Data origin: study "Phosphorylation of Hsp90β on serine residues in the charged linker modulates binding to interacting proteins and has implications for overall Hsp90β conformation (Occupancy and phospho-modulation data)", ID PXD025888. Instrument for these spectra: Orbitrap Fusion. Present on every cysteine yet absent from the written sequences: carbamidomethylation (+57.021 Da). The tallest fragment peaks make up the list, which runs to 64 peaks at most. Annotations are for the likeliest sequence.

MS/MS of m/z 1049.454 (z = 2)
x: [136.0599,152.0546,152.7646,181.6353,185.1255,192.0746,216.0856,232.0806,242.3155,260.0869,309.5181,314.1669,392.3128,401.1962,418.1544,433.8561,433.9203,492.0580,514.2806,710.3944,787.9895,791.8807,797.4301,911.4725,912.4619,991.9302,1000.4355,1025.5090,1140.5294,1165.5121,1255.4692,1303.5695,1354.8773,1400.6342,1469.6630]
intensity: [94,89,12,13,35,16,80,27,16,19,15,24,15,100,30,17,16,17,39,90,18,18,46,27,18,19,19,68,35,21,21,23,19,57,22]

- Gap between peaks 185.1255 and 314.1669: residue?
  The interval measures 129.0414 and matches glutamate (E), residue mass 129.0426.

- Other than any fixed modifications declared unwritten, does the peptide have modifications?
  Yep: phosphorylation on S7 and a heavy SILAC label on R19.

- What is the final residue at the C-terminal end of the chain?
  The residue is arginine (R).

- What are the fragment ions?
  185.1255 y1; 314.1669 y2; 401.1962 y3; 514.2806 y4; 710.3944 y6; 797.4301 y7; 911.4725 y8; 1025.5090 y9; 1140.5294 y10; 1400.6342 y12; 418.1544 b5; 1469.6630 y13-H3PO4; 791.8807 y14-H3PO4++; 1000.4355 prec-H3PO4++; 260.0869 int SGD; 912.4619 y8 M+1

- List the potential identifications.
  ASSGDIS(ph)PYDNNSPVLSER(+10) (confidence 99%)

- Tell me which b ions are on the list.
  b5.

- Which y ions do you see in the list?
  y1, y2, y3, y4, y6, y7, y8, y9, y10 and y12.

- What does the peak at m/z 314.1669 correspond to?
  Identity of m/z 314.1669: y2 - the last 2 residues (ER), charge 1+.

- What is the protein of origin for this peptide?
  Rho GTPase-activating protein 6 (ARHGAP6, O43182), residues 661 to 679.